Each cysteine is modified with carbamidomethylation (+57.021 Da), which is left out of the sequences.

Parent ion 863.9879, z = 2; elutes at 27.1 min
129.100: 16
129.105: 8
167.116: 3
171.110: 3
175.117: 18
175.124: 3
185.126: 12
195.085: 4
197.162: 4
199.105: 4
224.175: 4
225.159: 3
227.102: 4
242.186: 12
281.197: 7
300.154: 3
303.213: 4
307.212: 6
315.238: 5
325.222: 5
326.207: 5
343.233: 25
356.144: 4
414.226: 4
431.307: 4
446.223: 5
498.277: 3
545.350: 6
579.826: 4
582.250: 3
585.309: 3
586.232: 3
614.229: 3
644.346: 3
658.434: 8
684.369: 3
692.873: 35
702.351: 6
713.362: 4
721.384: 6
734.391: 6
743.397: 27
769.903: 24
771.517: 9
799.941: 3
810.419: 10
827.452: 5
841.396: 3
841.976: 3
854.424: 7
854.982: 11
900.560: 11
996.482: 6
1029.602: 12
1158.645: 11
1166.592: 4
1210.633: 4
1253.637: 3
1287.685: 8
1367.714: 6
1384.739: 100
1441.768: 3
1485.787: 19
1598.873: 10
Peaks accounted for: 171.110: int. TP-CO, 175.117: y1, 199.105: int. TP, 224.175: b2-H2O, 225.159: b2-NH3, 227.102: int. PE, 242.186: b2, 303.213: y2, 315.238: a3, 325.222: b3-H2O, 326.207: b3-NH3, 343.233: b3, 356.144: int. PEE, 431.307: y3, 545.350: y4, 579.826: y9++, 614.229: int. PEEEE, 644.346: y10++, 658.434: y5, 692.873: y11++, 734.391: y12-H2O++, 743.397: y12++, 771.517: y6, 799.941: y13++, 854.982: p-H2O++, 900.560: y7, 1029.602: y8, 1158.645: y9, 1287.685: y10, 1367.714: y11-NH3, 1384.739: y11, 1485.787: y12, 1598.873: y13
Sequence: KLTPEEEEILNKKR
Estimated probability: 99%
Runners-up: n/a
PTMs: none
Formula: C75H131N21O25
Calculated monoisotopic mass: 1725.9625 Da
Backbone bonds with an ion: 13 of 13
From protein: Small ribosomal subunit protein eS8 (RPS8, P62241)
Species: Homo sapiens

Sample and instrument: Origin (species): Homo sapiens. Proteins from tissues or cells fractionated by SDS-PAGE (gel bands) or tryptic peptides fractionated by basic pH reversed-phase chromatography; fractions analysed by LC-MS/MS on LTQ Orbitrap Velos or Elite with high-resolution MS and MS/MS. The sample: clinical group: histologically normal; time: fetal; material: liver; extract: basic reversed-phase peptide fractionation; method: basic reversed-phase fractionation, LTQ Orbitrap Elite; fraction: 15. The method of fragmentation was HCD.